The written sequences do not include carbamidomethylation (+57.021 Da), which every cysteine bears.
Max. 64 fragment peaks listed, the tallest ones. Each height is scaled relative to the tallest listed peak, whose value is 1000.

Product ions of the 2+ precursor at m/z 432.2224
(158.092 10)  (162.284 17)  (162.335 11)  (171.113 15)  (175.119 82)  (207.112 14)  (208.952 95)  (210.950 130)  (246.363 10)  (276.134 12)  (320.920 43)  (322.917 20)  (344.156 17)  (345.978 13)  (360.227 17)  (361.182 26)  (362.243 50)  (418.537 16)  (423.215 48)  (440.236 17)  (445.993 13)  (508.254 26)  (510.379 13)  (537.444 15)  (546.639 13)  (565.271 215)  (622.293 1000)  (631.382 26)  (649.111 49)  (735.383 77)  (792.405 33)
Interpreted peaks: 175.119 (y1 +R) | 361.182 (y3 +AD) | 508.254 (y4 +F) | 565.271 (y5 +G) | 622.293 (y6 +G) | 735.383 (y7 +L) | 792.405 (y8 +G) | 158.092 (y1-NH3) | 344.156 (y3-NH3) | 423.215 (p-H2O^2) | 171.113 (internal GL) | 276.134 (internal GFA)
Putative peptide: AGLGGFADR
Posterior probability: 99%
PTMs: none
Elemental formula: C37H58N12O12
Cleavages seen: 7 of 8
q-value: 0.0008
Precursor neutral mass: 862.430 Da
Order taken from the database: A7-D8

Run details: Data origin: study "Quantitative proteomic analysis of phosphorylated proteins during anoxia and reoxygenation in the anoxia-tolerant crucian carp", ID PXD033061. The material is from Carassius carassius. Sample conditions: material: brain; extract: phosphopeptides (TiO2 enrichment). Protein digestion was performed with trypsin. What were the spectra measured on? Q Exactive.